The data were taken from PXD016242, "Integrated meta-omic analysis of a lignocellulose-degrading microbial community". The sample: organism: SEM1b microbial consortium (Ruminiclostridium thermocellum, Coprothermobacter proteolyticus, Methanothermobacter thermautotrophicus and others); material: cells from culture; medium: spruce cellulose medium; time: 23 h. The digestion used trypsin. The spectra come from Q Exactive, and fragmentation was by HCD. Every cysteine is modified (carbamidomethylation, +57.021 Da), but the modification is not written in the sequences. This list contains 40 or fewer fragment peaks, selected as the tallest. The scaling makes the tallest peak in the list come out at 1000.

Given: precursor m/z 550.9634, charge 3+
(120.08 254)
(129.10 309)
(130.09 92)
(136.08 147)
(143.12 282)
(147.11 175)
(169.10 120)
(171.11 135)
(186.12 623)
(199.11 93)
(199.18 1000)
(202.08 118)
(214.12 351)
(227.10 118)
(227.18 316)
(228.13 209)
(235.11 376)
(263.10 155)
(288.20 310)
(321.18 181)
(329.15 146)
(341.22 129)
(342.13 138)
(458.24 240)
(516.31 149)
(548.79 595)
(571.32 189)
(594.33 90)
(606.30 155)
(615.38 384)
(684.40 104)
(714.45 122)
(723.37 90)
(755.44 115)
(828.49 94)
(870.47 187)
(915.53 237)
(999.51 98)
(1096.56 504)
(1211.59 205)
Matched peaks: y1 147.11, y3 321.18, y4 458.24, y5 571.32, y6 684.40, y7 755.44, y8 870.47, y9 999.51, y10 1096.56, y10++ 548.79, y11 1211.59, y11++ 606.30, b2 227.18, b3 341.22, y1-H2O 129.10, y1-NH3 130.09, a2 199.18, int(NV-CO) 186.12, int(PE-CO) 199.11, int(NV) 214.12, int(PE) 227.10, int(LN) 228.13, int(NVD) 329.15, int(DPE) 342.13
Peptide: LLNVDPEDALLHSSK
Confidence: confident, 99%
Runners-up: nothing close
Mods: none | Chemical formula: C72H119N19O25 | Theoretical neutral mass: 1649.8625 Da | Precursor mass error: +3.6 ppm | Protein's organism: Coprothermobacter proteolyticus | Measured neutral mass: 1649.868 Da | Order taken from the database: none